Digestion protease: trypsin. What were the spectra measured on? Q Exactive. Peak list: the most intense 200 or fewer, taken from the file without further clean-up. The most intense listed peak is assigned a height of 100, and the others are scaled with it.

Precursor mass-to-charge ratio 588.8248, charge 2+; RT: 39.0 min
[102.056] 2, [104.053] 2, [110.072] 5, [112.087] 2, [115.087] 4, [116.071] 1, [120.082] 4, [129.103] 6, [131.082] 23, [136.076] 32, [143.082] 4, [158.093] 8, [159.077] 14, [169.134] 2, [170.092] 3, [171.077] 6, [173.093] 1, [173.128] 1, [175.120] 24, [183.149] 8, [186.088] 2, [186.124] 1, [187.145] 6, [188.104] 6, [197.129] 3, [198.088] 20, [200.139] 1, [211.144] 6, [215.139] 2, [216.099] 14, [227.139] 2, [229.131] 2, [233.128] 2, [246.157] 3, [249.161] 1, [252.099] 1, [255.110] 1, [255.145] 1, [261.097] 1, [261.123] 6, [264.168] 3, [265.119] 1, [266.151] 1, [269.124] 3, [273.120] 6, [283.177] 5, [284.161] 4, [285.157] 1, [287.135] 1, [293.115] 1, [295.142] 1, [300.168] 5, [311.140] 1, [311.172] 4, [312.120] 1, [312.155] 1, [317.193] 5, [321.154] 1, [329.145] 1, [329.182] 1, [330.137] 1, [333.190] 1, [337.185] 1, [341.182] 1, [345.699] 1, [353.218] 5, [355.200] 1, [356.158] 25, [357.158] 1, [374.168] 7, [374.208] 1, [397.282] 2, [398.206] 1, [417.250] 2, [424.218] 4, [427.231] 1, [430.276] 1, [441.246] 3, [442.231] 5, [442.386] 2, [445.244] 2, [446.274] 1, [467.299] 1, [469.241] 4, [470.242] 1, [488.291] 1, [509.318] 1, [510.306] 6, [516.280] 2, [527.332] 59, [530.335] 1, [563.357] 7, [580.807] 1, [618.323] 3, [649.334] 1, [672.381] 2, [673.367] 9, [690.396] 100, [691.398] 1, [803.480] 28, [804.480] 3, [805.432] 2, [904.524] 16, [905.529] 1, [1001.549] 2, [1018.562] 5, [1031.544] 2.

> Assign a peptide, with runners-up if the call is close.
SANTIYPIAAR (confidence 0.99)

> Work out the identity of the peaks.
y(6): 690.40
y(5): 527.33
imm. Y: 136.08
y(7): 803.48
b(4)-H2O: 356.16
y(1): 175.12
a(2): 131.08
internal-NT-H2O: 198.09
y(8): 904.52
internal-NT: 216.10
b(2): 159.08
y(6)-NH3: 673.37
y(1)-NH3: 158.09
internal-PI-CO: 183.15
b(4): 374.17
y(5)-NH3: 510.31
internal-PI: 211.14
b(3): 273.12
internal-NT-CO: 188.10
internal-TI-CO: 187.15
internal-YP: 261.12
y(9): 1018.56
y(3)-NH3: 300.17
y(3): 317.19
internal-PIAA: 353.22
internal-NTI-H2O: 311.17
internal-AA: 143.08
internal-AA-CO: 115.09
b(5)-H2O: 469.24
internal-ANT-H2O: 269.12
y(5)²⁺: 264.17
y(2): 246.16
y(7) isotope: 804.48
internal-TI-H2O: 197.13
imm. R-NH3: 112.09
internal-AN: 186.09
internal-YPIA: 445.24
internal-YP-CO: 233.13
internal-TI: 215.14
y(2)-NH3: 229.13
y(9)-NH3: 1001.55
y(8) isotope: 905.53
b(3)-H2O: 255.11
internal-IYP: 374.21
y(4): 430.28
internal-NTI: 329.18
y(6) isotope: 691.40
internal-ANT: 287.14
y(6)-NH3²⁺: 337.19
b(4)-H2O isotope: 357.16
y(6)²⁺: 345.70
b(5)-H2O isotope: 470.24

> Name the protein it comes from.
2-hydroxyacyl-CoA dehydratase (FUT82_00075, A0AAF1DB93, Treponema phagedenis), residues 160 to 170 (other genes whose proteins hold it: 1).

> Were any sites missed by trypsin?
No missed sites.